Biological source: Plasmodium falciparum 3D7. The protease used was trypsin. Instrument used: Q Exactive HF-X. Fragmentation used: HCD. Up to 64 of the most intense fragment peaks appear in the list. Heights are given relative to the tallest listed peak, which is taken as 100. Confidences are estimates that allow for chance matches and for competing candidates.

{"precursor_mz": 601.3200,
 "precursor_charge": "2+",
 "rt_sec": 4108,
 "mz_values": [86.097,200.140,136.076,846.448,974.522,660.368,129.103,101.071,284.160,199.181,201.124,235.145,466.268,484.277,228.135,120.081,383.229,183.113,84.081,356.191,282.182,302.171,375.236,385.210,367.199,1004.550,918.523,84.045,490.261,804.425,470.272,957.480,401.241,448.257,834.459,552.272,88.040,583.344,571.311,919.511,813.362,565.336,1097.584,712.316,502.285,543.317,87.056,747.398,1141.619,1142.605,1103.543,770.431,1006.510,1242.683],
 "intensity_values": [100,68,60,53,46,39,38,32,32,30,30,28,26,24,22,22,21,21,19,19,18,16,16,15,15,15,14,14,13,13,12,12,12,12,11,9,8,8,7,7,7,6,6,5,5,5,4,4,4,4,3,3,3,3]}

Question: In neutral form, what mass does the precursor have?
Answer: The expression (m/z − 1.00728) × 2 evaluates to 1200.625 Da.

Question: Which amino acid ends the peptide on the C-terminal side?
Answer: It is arginine (R).

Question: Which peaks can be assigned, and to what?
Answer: immonium Q-NH3 (84.045); immonium L/I (86.097); a1+ (87.056); immonium D (88.040); immonium Q (101.071); a2+ (200.140); b2+ (228.135); y5++ (302.171); b3+ (356.191); y3+ (375.236); y4+ (490.261); y6+ (660.368); y7+ (846.448); y8-NH3+ (957.480); y8+ (974.522)

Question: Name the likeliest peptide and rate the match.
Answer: NLQWGLDLSR [0.99]

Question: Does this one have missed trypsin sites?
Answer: The peptide contains none.